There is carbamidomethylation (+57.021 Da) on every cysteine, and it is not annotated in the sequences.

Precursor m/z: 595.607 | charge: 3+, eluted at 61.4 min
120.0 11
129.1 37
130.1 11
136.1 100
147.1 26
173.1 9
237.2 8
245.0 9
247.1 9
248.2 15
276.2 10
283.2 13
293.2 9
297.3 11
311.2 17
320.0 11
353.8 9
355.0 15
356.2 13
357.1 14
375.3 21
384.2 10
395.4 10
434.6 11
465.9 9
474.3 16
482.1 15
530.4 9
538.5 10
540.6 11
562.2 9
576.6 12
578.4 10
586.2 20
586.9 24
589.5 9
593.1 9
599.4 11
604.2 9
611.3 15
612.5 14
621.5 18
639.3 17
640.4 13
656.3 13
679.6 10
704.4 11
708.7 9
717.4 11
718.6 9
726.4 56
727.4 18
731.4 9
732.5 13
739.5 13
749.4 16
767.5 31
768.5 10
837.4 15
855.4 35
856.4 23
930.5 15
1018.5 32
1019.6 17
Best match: KVM(ox)YTQYEDESFTK 0.99
Modified residues: oxidation on M3 | Monoisotopic mass: 1783.7975 Da | Matched intensity: 54% | Protein: Coagulation factor V (F5, P12259) | Location: 393-406 | Taxon: Homo sapiens | Neutral mass: 1783.799 Da | Residues the ladder does not order: K1-M3
Fragment assignments: imm F = 120.0 | y1-H2O+ = 129.1 | imm Y = 136.1 | y1+ = 147.1 | y2+ = 248.2 | b3+ = 375.3 | b6++ = 384.2 | y3+ = 395.4 | b7++ = 465.9 | y4+ = 482.1 | b8++ = 530.4 | b4+ = 538.5 | y5+ = 611.3 | b5+ = 639.3 | y6+ = 726.4 | y6+ iso1 = 727.4 | b6-H2O+ = 749.4 | b6+ = 767.5 | b6+ iso1 = 768.5 | y7+ = 855.4 | y7+ iso1 = 856.4 | b7+ = 930.5 | y8+ = 1018.5 | y8+ iso1 = 1019.6

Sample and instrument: Sample: Homo sapiens. The sample: material: neuron-derived exosomes from blood plasma; clinical group: Parkinson disease; extract: L1CAM immunocapture, S-trap tryptic digest. Proteolytic enzyme: trypsin. Instrument used: Orbitrap Fusion. Fragmentation used: HCD. Low-resolution MS/MS; allow 0.5 m/z on fragment masses.